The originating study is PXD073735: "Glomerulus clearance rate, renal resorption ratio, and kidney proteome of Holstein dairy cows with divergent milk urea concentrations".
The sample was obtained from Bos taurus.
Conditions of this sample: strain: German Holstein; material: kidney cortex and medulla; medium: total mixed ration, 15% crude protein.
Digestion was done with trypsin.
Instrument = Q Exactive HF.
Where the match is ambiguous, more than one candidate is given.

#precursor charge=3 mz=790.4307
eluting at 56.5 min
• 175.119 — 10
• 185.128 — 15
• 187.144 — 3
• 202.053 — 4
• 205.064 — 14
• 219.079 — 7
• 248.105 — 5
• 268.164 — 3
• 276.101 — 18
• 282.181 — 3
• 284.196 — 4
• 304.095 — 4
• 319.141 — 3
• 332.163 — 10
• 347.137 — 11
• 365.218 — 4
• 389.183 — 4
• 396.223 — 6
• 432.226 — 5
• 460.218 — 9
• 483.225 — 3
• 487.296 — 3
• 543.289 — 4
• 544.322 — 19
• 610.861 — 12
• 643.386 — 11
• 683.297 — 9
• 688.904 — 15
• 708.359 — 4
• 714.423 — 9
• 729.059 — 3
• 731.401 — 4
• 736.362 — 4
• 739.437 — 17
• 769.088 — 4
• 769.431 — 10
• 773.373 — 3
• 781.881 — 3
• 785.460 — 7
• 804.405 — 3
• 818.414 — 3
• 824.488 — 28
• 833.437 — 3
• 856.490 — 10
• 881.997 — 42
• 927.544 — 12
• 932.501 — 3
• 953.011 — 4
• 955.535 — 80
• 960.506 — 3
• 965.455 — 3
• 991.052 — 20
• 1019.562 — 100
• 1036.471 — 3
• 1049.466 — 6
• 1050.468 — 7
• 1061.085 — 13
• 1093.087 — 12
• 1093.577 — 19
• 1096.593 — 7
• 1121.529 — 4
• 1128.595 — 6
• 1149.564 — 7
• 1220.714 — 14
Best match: IAM[Oxidation]GAFDK[Acetyl]TRPPVAAAAVGLAQR
Certainty: highly likely, 90%
Other candidates: none in contention
Elemental formula: C104H173N31O30S | Explained intensity: 81% | Bonds covered: 18 of 22 | From protein: Medium-chain specific acyl-CoA dehydrogenase, mitochondrial (ACADM, Q3SZB4) | Location: 272-294 | Neutral mass: 2368.270 Da | Residues the ladder does not order: P11-V13, L20-Q22
Annotation:
• 175.119 — 10 y1+
• 185.128 — 15 b2+
• 187.144 — 3 none
• 202.053 — 4 none
• 205.064 — 14 int. M[Oxidation]G
• 219.079 — 7 int. AM[Oxidation]
• 248.105 — 5 none
• 268.164 — 3 b3-CH4SO+
• 276.101 — 18 int. AM[Oxidation]G
• 282.181 — 3 none
• 284.196 — 4 none
• 304.095 — 4 none
• 319.141 — 3 none
• 332.163 — 10 b3+
• 347.137 — 11 int. AM[Oxidation]GA
• 365.218 — 4 int. PPVA
• 389.183 — 4 b4+
• 396.223 — 6 b5-CH4SO+
• 432.226 — 5 a5+
• 460.218 — 9 b5+
• 483.225 — 3 none
• 487.296 — 3 y4+
• 543.289 — 4 b6-CH4SO+
• 544.322 — 19 y5+
• 610.861 — 12 y13++
• 643.386 — 11 y6+
• 683.297 — 9 none
• 688.904 — 15 y14++
• 708.359 — 4 none
• 714.423 — 9 y7+
• 729.059 — 3 y21+++
• 731.401 — 4 none
• 736.362 — 4 none
• 739.437 — 17 y15++
• 769.088 — 4 none
• 769.431 — 10 none
• 773.373 — 3 none
• 781.881 — 3 none
• 785.460 — 7 y8+
• 804.405 — 3 none
• 818.414 — 3 none
• 824.488 — 28 y16++
• 833.437 — 3 none
• 856.490 — 10 y9+
• 881.997 — 42 y17++
• 927.544 — 12 y10+
• 932.501 — 3 none
• 953.011 — 4 none
• 955.535 — 80 y18++
• 960.506 — 3 none
• 965.455 — 3 none
• 991.052 — 20 y19++
• 1019.562 — 100 y20++
• 1036.471 — 3 none
• 1049.466 — 6 none
• 1050.468 — 7 none
• 1061.085 — 13 y21-CH4SO++
• 1093.087 — 12 y21++
• 1093.577 — 19 none
• 1096.593 — 7 y22-CH4SO++
• 1121.529 — 4 none
• 1128.595 — 6 y22++
• 1149.564 — 7 b10+
• 1220.714 — 14 y13+